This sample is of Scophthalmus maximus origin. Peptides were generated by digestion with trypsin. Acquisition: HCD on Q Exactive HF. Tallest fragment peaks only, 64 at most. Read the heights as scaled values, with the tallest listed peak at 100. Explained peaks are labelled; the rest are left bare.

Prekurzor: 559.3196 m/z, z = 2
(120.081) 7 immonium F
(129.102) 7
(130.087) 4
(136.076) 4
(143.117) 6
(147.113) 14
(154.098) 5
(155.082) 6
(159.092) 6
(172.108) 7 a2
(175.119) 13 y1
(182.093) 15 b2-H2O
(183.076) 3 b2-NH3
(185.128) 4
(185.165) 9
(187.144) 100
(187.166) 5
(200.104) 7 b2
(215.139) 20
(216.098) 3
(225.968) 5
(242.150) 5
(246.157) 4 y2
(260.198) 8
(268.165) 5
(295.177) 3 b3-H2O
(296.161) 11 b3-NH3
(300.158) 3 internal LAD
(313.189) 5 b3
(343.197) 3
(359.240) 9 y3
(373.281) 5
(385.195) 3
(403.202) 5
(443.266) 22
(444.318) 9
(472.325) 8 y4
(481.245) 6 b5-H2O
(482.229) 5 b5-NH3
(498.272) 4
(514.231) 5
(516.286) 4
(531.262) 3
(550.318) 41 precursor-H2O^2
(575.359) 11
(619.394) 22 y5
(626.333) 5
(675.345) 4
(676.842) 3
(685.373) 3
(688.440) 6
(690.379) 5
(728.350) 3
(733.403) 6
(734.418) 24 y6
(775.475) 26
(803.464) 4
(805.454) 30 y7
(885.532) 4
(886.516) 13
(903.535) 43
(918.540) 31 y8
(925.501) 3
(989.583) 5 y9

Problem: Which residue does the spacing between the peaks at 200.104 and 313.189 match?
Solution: For a gap of 113.085, the match is leucine or isoleucine (L/I), with residue mass 113.084.

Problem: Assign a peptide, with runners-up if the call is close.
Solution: QALADFLLAR (prob. 0.99)

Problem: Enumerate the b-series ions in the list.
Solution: b2 and b3.

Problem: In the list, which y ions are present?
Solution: y1, y2, y3, y4, y5, y6, y7, y8 and y9.